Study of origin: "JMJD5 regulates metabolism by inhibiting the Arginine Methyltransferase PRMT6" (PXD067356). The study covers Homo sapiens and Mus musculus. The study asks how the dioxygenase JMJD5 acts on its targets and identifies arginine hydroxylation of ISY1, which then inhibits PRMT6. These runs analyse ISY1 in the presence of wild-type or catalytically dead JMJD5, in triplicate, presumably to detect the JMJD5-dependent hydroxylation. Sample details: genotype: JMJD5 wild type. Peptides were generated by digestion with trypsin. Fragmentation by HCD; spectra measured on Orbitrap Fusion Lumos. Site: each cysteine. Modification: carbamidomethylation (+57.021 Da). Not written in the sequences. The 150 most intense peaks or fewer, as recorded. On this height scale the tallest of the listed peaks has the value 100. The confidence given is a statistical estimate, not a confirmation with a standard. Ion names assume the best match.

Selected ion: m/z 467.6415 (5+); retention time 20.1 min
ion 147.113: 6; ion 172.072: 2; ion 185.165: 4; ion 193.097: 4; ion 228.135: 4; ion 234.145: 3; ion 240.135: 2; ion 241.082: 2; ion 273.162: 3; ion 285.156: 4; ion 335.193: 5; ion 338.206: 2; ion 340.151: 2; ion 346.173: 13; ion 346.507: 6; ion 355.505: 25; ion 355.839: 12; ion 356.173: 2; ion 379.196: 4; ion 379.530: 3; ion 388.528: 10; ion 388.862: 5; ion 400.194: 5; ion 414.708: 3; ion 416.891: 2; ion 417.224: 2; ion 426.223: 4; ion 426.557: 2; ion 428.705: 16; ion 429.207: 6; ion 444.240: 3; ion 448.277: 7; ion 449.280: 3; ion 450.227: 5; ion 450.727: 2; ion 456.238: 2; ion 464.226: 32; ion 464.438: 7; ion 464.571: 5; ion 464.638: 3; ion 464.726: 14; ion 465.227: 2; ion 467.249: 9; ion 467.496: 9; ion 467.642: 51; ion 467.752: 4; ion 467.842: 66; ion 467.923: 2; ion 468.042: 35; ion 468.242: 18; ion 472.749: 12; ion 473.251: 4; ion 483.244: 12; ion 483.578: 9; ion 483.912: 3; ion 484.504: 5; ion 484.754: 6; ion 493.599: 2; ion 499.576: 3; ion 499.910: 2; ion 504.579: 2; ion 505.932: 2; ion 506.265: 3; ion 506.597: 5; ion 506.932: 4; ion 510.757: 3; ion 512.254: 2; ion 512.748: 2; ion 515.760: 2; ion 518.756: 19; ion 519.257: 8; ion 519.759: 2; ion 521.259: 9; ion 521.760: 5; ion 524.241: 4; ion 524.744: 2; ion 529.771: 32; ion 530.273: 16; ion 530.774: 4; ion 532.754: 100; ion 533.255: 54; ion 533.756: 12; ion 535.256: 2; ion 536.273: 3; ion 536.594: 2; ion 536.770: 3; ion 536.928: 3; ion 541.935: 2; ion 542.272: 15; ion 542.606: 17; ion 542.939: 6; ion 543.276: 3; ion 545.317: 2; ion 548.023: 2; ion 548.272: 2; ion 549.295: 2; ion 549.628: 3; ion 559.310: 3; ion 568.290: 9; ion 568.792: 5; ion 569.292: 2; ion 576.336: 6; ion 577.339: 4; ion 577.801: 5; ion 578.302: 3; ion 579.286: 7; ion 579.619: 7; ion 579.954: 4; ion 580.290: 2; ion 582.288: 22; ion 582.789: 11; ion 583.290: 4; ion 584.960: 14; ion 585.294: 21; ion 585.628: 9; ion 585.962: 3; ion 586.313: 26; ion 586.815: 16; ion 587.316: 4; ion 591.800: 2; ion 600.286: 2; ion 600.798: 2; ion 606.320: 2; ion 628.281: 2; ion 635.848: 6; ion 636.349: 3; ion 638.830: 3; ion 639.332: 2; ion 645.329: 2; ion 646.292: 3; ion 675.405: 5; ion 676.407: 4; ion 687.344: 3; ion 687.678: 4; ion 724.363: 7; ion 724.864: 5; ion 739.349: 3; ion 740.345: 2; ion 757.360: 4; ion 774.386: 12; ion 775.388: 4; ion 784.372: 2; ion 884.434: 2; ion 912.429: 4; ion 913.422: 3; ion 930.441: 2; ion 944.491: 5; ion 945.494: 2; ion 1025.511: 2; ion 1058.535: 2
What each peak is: 147.113 = y1 +K, 545.317 = y5, 273.162 = y5^2+, 774.386 = y7 +ND, 444.240 = y8^2+ +I, 944.491 = y9 +G, 472.749 = y9^2+, 1058.535 = y10 +N, 529.771 = y10^2+, 586.313 = y11^2+ +L, 635.848 = y12^2+ +V, 493.599 = y14^3+ +AH, 400.194 = b3 +RNE, 428.705 = b7^2+, 464.226 = b8^2+ +A, 532.754 = b9^2+ +H, 355.505 = b9^3+, 582.288 = b10^2+ +V, 388.528 = b10^3+, 638.830 = b11^2+ +L, 426.223 = b11^3+, 724.363 = b13^2+ +NG, 483.244 = b13^3+, 687.344 = b19^3+, 757.360 = y7-NH3, 521.259 = y10-NH3^2+, 577.801 = y11-NH3^2+, 524.241 = b9-NH3^2+, 467.642 = precursor^5+, 172.072 = int. NG, 228.135 = int. LN, 285.156 = int. LNG, 355.839 = b9^3+ iso1, 356.173 = b9^3+ iso2, 388.862 = b10^3+ iso1, 426.557 = b11^3+ iso1, 429.207 = b7^2+ iso1, 467.842 = precursor^5+ iso1, 468.042 = precursor^5+ iso2, 468.242 = precursor^5+ iso3, 473.251 = y9^2+ iso1, 483.578 = b13^3+ iso1, 483.912 = b13^3+ iso2, 521.760 = y10-NH3^2+ iso1, 524.744 = b9-NH3^2+ iso1, 530.273 = y10^2+ iso1, 530.774 = y10^2+ iso2, 533.255 = b9^2+ iso1, 533.756 = b9^2+ iso2, 578.302 = y11-NH3^2+ iso1, 582.789 = b10^2+ iso1, 583.290 = b10^2+ iso2, 586.815 = y11^2+ iso1, 587.316 = y11^2+ iso2, 636.349 = y12^2+ iso1, 639.332 = b11^2+ iso1, 687.678 = b19^3+ iso1, 724.864 = b13^2+ iso1, 775.388 = y7 iso1, 945.494 = y9 iso1
Rank 1: RNEGRNEAHVLNGINDRGGQK - 99%
Elemental formula: C93H156N38O33
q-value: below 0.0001
Protein: NEDD4-binding protein 2-like 2 (N4BP2L2, Q92802)
Organism: Homo sapiens
Observed mass: 2333.171 Da
Residues whose order the peaks leave open: R1-E3, G4-E7, N15-D16, R17-G19